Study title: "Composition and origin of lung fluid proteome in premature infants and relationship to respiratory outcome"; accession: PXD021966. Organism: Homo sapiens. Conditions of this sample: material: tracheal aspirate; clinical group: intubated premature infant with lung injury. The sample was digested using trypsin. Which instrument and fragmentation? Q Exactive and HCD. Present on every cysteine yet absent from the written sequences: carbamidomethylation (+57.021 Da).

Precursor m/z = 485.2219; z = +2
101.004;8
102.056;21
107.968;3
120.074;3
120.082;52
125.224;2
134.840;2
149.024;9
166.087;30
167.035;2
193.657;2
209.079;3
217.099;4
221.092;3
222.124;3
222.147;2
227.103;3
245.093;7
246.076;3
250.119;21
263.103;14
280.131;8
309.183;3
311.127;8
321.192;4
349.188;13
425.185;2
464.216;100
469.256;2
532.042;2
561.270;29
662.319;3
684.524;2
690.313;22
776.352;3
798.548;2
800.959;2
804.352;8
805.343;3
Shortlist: no confident match
Observed mass: 968.429 Da